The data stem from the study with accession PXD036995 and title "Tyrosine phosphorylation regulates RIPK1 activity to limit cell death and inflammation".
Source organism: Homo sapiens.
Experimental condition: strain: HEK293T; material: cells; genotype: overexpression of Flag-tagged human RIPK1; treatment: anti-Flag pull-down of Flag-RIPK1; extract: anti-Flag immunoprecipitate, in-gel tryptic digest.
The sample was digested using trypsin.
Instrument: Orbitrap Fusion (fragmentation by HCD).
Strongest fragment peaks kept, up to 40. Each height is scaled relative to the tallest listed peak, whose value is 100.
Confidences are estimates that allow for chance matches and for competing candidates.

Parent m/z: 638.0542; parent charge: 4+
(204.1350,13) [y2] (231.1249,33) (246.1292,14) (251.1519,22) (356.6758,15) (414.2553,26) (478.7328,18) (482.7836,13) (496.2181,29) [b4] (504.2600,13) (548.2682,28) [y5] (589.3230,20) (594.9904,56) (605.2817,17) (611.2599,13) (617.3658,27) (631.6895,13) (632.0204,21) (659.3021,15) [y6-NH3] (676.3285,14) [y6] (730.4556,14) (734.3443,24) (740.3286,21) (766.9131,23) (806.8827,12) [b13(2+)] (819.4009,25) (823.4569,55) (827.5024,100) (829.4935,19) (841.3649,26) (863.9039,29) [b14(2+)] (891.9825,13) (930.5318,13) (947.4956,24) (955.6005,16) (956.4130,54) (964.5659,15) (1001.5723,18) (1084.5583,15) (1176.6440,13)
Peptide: VSH[+57.0215]DPFAQQRPYENFQNTEGK (0.25); else [+57.0215]-VSHDPFAQQRPYENFQNTEGK (0.15)